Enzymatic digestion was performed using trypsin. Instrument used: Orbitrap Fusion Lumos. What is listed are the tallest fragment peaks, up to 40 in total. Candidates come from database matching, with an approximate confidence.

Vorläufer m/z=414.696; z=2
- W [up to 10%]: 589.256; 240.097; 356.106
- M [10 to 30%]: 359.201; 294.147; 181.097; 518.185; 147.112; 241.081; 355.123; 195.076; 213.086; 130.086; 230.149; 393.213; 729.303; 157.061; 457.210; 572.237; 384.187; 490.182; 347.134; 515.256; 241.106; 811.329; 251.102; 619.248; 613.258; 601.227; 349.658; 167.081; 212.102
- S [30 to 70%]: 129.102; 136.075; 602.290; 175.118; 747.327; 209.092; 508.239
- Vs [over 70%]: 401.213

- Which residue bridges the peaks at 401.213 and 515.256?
  Gap: 114.043 | Match: asparagine (N) | Residue mass: 114.043

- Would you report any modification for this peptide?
  Negative.

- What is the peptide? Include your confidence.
  EPSNPER
Confidence: probable, 95%
Competing matches: none found

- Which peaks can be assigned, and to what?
  401.213 -> y3+, 602.290 -> y5+, 175.118 -> y1+, 209.092 -> b2-H2O+, 384.187 -> y3-NH3+, 515.256 -> y4+

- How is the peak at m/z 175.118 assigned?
  The ion y1+ accounts for m/z 175.118: the last residue (R), charge 1+.